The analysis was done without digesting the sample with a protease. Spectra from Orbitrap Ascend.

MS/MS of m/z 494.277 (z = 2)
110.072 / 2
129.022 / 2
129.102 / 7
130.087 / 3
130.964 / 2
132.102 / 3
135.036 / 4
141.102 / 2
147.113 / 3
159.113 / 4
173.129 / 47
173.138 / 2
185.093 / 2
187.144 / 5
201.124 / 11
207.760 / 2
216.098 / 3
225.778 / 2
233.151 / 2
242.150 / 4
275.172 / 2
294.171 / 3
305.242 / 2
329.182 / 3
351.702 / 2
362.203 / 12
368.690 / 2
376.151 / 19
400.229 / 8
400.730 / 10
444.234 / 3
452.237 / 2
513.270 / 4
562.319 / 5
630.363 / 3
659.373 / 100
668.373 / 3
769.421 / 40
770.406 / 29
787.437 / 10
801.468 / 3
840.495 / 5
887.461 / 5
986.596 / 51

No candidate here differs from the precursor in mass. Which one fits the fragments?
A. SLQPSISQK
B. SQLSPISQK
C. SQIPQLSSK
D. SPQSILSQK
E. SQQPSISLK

A.

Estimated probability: 0.99
Matched peaks:
ion	m/z
y6	659.373
a2	173.129
y7-H2O	769.421
y7-NH3	770.406
y3	362.203
b2	201.124
y7	787.437
y1-H2O	129.102
y5	562.319
internal-LQ	242.150
b5	513.270
internal-SQ	216.098
b3	329.182
y1-NH3	130.087
y1	147.113
y2	275.172
internal-PS	185.093